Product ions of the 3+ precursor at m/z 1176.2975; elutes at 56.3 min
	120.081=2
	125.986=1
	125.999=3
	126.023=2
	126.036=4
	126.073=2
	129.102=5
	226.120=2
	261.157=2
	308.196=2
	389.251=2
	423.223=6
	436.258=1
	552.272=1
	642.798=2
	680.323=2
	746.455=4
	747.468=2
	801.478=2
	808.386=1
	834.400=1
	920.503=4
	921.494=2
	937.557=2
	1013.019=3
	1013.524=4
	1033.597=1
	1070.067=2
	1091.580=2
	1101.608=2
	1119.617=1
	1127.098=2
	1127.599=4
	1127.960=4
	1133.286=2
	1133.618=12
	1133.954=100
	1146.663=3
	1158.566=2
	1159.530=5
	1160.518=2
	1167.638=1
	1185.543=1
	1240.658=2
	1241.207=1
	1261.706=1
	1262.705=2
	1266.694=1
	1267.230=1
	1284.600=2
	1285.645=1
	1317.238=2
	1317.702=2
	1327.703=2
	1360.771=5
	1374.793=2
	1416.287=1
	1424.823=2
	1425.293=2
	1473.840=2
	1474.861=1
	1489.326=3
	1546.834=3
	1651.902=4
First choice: GAPPLDEQSTSTEVLETGIKVIDLIC(+71.04)PFLKGGK (confidence 0.40) / something else (confidence 0.60)
Precursor neutral mass: 3525.871 Da
Peak labels:
	120.081=2 = Imm-F
	125.986=1 = ?
	125.999=3 = ?
	126.023=2 = ?
	126.036=4 = ?
	126.073=2 = ?
	129.102=5 = y1-H2O+
	226.120=2 = b3+
	261.157=2 = y3+
	308.196=2 = ?
	389.251=2 = y4+
	423.223=6 = ?
	436.258=1 = b5+
	552.272=1 = ?
	642.798=2 = ?
	680.323=2 = b7+
	746.455=4 = y7+
	747.468=2 = ?
	801.478=2 = y14++
	808.386=1 = b8+
	834.400=1 = ?
	920.503=4 = y8+
	921.494=2 = ?
	937.557=2 = ?
	1013.019=3 = ?
	1013.524=4 = ?
	1033.597=1 = y9+
	1070.067=2 = ?
	1091.580=2 = ?
	1101.608=2 = ?
	1119.617=1 = ?
	1127.098=2 = ?
	1127.599=4 = ?
	1127.960=4 = ?
	1133.286=2 = ?
	1133.618=12 = y31+++
	1133.954=100 = ?
	1146.663=3 = y10+
	1158.566=2 = ?
	1159.530=5 = ?
	1160.518=2 = ?
	1167.638=1 = ?
	1185.543=1 = ?
	1240.658=2 = ?
	1241.207=1 = ?
	1261.706=1 = y11+
	1262.705=2 = y11+ isotope
	1266.694=1 = ?
	1267.230=1 = ?
	1284.600=2 = ?
	1285.645=1 = ?
	1317.238=2 = ?
	1317.702=2 = ?
	1327.703=2 = ?
	1360.771=5 = ?
	1374.793=2 = y12+
	1416.287=1 = ?
	1424.823=2 = ?
	1425.293=2 = ?
	1473.840=2 = y13+
	1474.861=1 = ?
	1489.326=3 = ?
	1546.834=3 = ?
	1651.902=4 = ?

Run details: Taxon: Akkermansia muciniphila ATCC BAA-835. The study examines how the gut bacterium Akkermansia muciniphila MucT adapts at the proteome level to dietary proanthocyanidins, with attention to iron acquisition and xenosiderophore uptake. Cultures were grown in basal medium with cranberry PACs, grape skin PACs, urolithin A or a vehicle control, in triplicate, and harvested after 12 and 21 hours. The peptides come from proteins digested with trypsin. Instrument and fragmentation method: Orbitrap Exploris 480, HCD.